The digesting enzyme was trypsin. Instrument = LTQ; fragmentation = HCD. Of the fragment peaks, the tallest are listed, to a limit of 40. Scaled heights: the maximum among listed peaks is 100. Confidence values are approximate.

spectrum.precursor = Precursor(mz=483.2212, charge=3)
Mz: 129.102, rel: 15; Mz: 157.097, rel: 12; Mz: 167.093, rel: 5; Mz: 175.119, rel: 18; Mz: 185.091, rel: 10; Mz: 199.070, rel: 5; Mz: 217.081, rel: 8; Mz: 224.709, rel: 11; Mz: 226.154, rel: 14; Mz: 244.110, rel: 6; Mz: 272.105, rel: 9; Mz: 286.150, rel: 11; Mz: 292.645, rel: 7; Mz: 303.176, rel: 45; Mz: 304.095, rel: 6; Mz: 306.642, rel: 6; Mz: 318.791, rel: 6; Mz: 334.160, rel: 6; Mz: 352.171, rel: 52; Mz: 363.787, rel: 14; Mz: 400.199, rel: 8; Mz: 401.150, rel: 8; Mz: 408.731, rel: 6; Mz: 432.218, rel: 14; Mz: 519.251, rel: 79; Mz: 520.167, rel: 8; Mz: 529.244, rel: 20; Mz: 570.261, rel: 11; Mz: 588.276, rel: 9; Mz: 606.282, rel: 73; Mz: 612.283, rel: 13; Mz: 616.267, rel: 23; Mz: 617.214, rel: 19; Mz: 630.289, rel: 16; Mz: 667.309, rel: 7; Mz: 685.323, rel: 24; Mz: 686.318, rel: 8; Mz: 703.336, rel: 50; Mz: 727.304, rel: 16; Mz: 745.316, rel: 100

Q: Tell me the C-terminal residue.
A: R, arginine.

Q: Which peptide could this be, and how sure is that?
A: KPC(pam)ETDPSSEQR
Conf.: 0.90
Other possibilities: -

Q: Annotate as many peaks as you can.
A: 157.10 = internal PS-28 | 175.12 = y1 | 185.09 = internal PS | 199.07 = internal TD-18 | 217.08 = internal TD | 226.15 = b2 | 244.11 = internal PC(pam)-28 | 272.11 = internal PC(pam) | 286.15 = y2-17 | 303.18 = y2 | 304.10 = internal C(pam)E | 306.64 = b5-18^2+ | 352.17 = y6^2+ | 400.20 = b3 | 401.15 = internal PC(pam)E | 432.22 = y3 | 519.25 = y4 | 520.17 = internal C(pam)ETD | 529.24 = b4 | 588.28 = y5-18 | 606.28 = y5 | 612.28 = b5-18 | 630.29 = b5 | 685.32 = y6-18 | 703.34 = y6 | 727.30 = b6-18 | 745.32 = b6

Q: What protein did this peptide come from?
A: Lipoxygenase 2, chloroplastic (LOX2, P38418), residues 279 to 290; the same sequence is also encoded elsewhere (other genes: 4).

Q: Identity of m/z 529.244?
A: m/z 529.244 is b4: the first 4 residues (KPCE), charge 1+.

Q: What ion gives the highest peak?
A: That's b6 at m/z 745.316, in other words the first 6 residues (KPCETD), charge 1+.